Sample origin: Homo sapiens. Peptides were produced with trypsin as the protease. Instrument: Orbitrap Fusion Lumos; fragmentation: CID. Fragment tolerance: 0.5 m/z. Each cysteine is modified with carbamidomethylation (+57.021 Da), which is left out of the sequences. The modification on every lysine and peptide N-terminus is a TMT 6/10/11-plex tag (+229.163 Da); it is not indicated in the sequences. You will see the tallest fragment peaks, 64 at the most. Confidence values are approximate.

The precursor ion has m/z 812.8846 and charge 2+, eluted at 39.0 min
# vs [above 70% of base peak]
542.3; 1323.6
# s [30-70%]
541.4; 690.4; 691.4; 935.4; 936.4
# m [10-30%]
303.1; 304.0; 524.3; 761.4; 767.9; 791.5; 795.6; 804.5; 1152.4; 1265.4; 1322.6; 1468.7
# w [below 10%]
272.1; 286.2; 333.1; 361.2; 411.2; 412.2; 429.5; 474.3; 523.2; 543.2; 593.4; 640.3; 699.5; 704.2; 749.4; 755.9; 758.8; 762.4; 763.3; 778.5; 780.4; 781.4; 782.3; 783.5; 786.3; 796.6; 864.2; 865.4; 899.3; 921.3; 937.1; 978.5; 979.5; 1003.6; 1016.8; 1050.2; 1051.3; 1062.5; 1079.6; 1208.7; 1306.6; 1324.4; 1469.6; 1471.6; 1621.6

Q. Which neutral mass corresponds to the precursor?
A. Subtract 1.00728 from the m/z and multiply the result by 2: 1623.755 Da.

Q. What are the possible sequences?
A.
1. MLTDAGCTQDQR: 98%

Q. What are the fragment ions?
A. y2 303.1; y8 935.4; b1 361.2; b2 474.3; b4 690.4; b5 761.4; b7 978.5; b8 1079.6; b10 1322.6; y2-NH3 286.2; b8-NH3 1062.5; a1 333.1

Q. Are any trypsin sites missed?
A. No.

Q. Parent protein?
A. Laminin subunit gamma-2 (LAMC2, Q13753), residues 122 to 133.

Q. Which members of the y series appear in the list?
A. y2 and y8.

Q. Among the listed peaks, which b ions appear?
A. b1, b2, b4, b5, b7, b8 and b10.